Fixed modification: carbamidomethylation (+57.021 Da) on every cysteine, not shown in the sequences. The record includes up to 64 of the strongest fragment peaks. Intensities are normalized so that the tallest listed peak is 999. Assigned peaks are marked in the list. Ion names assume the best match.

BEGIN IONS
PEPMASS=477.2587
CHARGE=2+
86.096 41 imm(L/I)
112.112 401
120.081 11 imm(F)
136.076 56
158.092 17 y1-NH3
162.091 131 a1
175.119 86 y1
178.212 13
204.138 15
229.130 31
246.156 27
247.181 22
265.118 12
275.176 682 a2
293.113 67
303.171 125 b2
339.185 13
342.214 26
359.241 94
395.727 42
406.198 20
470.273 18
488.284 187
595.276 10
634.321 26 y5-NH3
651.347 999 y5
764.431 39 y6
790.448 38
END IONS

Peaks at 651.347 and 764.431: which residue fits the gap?
Observed difference: 113.084. Matching residue: leucine or isoleucine (L/I). Residue mass: 113.084.

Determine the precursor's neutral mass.
The value is 952.503 Da, the product of (m/z − 1.00728) and 2.

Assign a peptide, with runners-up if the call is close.
(ac)-FLN(deam)FLTR
How sure: 98%
Competing matches: -

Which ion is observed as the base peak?
The peak at m/z 651.347 belongs to y5, i.e. the last 5 residues (NFLTR), charge 1+.